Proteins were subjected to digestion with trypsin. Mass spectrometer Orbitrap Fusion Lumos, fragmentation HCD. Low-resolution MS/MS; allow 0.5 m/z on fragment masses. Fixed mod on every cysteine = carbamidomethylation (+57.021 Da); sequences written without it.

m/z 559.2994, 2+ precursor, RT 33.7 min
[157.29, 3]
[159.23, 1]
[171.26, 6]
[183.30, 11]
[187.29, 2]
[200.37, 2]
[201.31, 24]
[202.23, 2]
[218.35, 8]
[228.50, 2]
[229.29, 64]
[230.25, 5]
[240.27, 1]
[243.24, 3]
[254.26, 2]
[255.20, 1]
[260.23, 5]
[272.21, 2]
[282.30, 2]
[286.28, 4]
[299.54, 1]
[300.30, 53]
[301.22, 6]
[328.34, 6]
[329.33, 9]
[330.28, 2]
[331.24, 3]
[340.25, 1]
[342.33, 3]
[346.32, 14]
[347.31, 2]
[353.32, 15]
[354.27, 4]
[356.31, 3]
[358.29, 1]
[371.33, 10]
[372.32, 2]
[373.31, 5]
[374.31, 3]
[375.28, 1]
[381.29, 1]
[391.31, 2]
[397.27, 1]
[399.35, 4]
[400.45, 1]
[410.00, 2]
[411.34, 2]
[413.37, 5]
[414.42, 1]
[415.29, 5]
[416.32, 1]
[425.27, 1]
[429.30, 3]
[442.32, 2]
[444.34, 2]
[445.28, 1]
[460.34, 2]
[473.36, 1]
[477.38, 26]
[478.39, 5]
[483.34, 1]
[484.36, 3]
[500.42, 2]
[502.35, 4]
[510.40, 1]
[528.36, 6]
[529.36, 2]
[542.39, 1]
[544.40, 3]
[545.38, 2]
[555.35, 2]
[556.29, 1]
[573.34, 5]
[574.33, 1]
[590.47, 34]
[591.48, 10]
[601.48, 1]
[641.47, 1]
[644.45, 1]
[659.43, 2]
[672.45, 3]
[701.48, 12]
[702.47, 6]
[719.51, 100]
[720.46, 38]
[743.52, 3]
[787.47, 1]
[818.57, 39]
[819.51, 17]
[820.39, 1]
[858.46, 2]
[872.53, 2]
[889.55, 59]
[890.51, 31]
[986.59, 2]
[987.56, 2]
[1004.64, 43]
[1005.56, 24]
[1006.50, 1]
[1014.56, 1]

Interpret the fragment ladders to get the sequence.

Precursor (2+) at m/z 559.2994: neutral mass 1116.584 Da.

Reading from the C-terminal end, the y series starts at water plus a proton (19.018):
y2 218.35: +199.33 = a mass that would fit A + K/Q
y3 346.32: +127.97 = K/Q
y4 477.38: +131.06 = M
y5 590.47: +113.09 = L/I
y6 719.51: +129.04 = E
y7 818.57: +99.06 = V
y8 889.55: +70.98 = A
y9 1004.64: +115.09 = D
How far from the last y ion to MH+? 112.95 = L/I

b ladder as read from the N-terminus, with a proton (1.007) as the base:
b2 229.29: +228.28 = a mass that would fit D + L/I, or E + V, or M + P, or N + N
b3 300.30: +71.01 = A
b4 399.35: +99.05 = V
b5 528.36: +129.01 = E

Combined: LDAVELM(K/Q){199.33}. These steps give only the mass of each gap. L stands for leucine or isoleucine, which have the same mass.

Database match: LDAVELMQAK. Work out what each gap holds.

199.33: AK, 199.132 by calculation
Its calculated mass is 1116.585 Da, and the precursor gives 1116.584.

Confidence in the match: 99%
Identified fragments: y6 = 719.51; b2 = 229.29; y8 = 889.55; b3 = 300.30; y9 = 1004.64; y7 = 818.57; y6 isotope = 720.46; y5 = 590.47; y8 isotope = 890.51; y4 = 477.38; a2 or y2-NH3 = 201.31; y9 isotope = 1005.56; y7 isotope = 819.51; y3 = 346.32; y6-H2O = 701.48; a4 = 371.33; y5 isotope = 591.48; y3-NH3 = 329.33; y2 = 218.35; y3-H2O = 328.34; b5 = 528.36; y4 isotope = 478.39; y5-NH3 = 573.34; b4 = 399.35; y7++ = 410.00; a3 = 272.21; b5 isotope = 529.36; y5-NH3 isotope = 574.33; b4 isotope = 400.45